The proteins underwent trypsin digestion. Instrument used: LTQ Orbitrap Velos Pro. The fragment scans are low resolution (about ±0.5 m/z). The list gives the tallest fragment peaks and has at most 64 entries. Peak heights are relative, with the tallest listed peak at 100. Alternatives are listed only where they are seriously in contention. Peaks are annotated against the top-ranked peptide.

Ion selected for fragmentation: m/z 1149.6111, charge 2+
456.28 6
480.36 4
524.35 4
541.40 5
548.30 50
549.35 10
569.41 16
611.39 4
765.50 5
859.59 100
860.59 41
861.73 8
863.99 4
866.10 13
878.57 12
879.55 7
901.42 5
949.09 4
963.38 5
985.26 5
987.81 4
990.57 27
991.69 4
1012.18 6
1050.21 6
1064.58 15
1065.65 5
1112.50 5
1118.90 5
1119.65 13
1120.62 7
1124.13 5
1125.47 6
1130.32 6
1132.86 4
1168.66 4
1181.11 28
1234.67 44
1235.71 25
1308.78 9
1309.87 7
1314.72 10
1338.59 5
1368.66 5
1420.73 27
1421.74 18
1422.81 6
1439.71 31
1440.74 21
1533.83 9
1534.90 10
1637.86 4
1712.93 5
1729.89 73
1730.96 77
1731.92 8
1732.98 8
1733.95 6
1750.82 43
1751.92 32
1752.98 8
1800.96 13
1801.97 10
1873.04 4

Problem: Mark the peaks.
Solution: 548.30 -> y4, 859.59 -> y7 +PTL, 990.57 -> y8 +M, 1119.65 -> y9 +E, 1234.67 -> y10 +D, 1420.73 -> y11 +W, 1533.83 -> y12 +L, 1729.89 -> y14 +PV, 1800.96 -> y15 +A, 569.41 -> b6, 765.50 -> b8 +PV, 878.57 -> b9 +L, 1064.58 -> b10 +W, 1308.78 -> b12 +DE, 1439.71 -> b13 +M, 1637.86 -> b15 +PT, 1750.82 -> b16 +L, 1712.93 -> y14-17, 480.36 -> b5-18, 541.40 -> a6, 549.35 -> y4 isotope, 860.59 -> y7 isotope, 879.55 -> b9 isotope, 991.69 -> y8 isotope, 1065.65 -> b10 isotope, 1120.62 -> y9 isotope, 1235.71 -> y10 isotope, 1309.87 -> b12 isotope, 1440.74 -> b13 isotope, 1534.90 -> y12 isotope, 1730.96 -> y14 isotope, 1751.92 -> b16 isotope, 1801.97 -> y15 isotope

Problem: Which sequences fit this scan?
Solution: {"LLAEAAPVLWDEMPTLPLYR": "99%"}

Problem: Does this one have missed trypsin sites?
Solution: Zero.